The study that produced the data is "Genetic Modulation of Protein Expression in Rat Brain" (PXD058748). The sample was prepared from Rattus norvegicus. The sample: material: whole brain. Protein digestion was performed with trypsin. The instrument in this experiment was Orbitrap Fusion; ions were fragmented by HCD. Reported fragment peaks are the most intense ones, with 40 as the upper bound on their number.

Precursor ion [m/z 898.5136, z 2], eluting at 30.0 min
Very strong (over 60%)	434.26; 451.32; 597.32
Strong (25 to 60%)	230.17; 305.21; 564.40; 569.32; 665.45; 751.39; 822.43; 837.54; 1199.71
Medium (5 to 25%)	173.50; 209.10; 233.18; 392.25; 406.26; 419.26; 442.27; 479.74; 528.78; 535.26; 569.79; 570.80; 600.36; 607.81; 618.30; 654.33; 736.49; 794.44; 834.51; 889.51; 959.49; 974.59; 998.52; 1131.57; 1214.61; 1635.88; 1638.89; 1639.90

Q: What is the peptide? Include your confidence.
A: [+304.2071]-EYPGAHTATIK[+304.2071]
Assignment confidence: confident

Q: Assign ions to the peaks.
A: {"int AH": 209.10, "cleaved tag": 305.21, "a1": 406.26, "b1": 434.26, "y1": 451.32, "int PGAHTA": 535.26, "y2": 564.40, "a2": 569.32, "b2": 597.32, "y9 2+": 600.36, "b9-H2O 2+": 607.81, "y3": 665.45, "y4": 736.49, "b4": 751.39, "a5": 794.44, "b5": 822.43, "y5": 837.54, "prec-H2O 2+": 889.51, "b6": 959.49, "y6": 974.59, "b8": 1131.57, "y9": 1199.71, "b9-H2O": 1214.61}